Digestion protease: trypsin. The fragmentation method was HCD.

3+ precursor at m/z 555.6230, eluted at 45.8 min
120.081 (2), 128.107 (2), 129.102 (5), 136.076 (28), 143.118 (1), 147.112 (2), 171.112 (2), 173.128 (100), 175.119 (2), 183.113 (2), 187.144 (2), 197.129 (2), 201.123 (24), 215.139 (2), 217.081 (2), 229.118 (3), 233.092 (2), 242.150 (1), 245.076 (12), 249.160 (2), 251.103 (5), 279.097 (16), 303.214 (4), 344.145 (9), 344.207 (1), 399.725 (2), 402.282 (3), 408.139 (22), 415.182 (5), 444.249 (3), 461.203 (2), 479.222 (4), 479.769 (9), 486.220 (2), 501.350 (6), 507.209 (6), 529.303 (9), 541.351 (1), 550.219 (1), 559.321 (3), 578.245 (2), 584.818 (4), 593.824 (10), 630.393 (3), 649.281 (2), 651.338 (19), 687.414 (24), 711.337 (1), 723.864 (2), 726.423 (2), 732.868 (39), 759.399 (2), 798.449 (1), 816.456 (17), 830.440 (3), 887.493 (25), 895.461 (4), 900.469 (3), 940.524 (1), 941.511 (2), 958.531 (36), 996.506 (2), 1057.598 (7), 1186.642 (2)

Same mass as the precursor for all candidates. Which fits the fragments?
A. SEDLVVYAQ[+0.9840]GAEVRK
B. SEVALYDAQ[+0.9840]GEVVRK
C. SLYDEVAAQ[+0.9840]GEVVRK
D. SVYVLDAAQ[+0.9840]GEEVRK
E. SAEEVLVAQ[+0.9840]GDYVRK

Option C. Matching the b and y ions to the spectrum gives 4 for A, 11 for B, 19 for C, 3 for D and 3 for E.

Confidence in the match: 0.99
Peak labels:
173.128  a2
732.868  y13²⁺
958.531  y9
136.076  Y immonium
887.493  y8
201.123  b2
687.414  y6
408.139  int YDE
651.338  y12²⁺
816.456  y7
279.097  int YD
245.076  int DE
593.824  y11²⁺
529.303  y10²⁺
344.145  int DEV
479.769  y9²⁺
1057.598  y10
507.209  int YDEV
501.350  y4
251.103  int YD-CO
415.182  int DEVA
129.102  y1-H2O
303.214  y2
584.818  y11-H2O²⁺
402.282  y3
444.249  y8²⁺
229.118  int EV
630.393  y5
1186.642  y11
147.112  y1
183.113  b2-H2O
461.203  b4-H2O
217.081  int DE-CO
171.112  int VA
399.725  y7-H2O²⁺
723.864  y13-H2O²⁺
941.511  y9-NH3
940.524  y9-H2O
242.150  int VAA
143.118  int VA-CO
344.207  y6²⁺
798.449  y7-H2O